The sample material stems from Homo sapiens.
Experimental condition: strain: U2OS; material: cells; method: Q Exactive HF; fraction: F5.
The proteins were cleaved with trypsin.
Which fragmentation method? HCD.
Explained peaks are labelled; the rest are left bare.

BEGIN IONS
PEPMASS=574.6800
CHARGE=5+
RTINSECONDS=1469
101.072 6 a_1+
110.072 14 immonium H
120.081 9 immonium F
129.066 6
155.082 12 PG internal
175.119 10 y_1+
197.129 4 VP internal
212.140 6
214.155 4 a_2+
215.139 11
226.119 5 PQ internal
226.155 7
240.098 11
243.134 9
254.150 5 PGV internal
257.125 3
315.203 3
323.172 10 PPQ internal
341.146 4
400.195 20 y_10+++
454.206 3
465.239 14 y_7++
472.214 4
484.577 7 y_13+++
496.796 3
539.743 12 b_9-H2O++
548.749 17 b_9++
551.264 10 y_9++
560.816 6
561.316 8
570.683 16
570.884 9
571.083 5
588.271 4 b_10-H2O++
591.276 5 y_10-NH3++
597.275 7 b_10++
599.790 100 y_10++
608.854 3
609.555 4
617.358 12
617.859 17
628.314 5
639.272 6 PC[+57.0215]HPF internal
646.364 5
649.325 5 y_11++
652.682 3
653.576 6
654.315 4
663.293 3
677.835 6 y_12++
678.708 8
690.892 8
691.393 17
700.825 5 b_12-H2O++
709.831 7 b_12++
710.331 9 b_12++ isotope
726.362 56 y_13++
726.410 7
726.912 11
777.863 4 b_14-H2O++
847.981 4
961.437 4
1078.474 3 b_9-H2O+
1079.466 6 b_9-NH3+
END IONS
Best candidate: QLSEPC[+57.0215]HPFPPQPGVPGDNRPSYHR
Certainty: probable, 90%
Formula: C126H185N39O37S
Theoretical neutral mass: 2868.3514 Da
Precursor error: +4.2 ppm
Explained intensity: 62%
Cleavages seen: 9 of 24
From protein: ETS translocation variant 5 (ETV5, P41161)
Protein positions: 221-245
Species: Homo sapiens
Measured neutral mass: 2868.364 Da
Order not fixed by the main ion series: Q1-F9, P11-Q12, G17-D18, N19-H24